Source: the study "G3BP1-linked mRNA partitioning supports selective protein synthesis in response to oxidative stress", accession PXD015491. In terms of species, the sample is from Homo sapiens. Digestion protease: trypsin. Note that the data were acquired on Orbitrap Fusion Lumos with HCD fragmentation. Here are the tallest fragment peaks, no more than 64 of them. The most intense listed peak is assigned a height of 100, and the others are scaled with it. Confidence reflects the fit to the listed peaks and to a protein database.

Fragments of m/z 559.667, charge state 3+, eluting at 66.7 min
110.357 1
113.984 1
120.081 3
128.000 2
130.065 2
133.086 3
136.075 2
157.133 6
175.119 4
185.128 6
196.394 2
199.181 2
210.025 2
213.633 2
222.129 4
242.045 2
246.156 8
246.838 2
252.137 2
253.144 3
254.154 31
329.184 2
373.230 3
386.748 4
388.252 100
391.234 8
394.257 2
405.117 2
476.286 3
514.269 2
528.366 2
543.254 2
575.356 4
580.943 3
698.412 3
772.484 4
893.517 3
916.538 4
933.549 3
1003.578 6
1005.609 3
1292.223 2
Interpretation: IAPPPVVSSGPFLFIK(+8) (99%)
PTMs: a heavy SILAC label on K16
Theoretical neutral mass: 1675.9793 Da
Explained intensity: 18%
Bonds covered: 8 of 15
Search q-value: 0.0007
Protein match: Neuropilin-1 (NRP1, O14786)
Ion assignments: [(120.081, "Imm-F"), (157.133, "a2"), (185.128, "b2"), (386.748, "y6^2+"), (476.286, "b5"), (528.366, "y4"), (575.356, "b6"), (698.412, "y13^2+"), (772.484, "y6"), (916.538, "y8"), (1003.578, "y9")]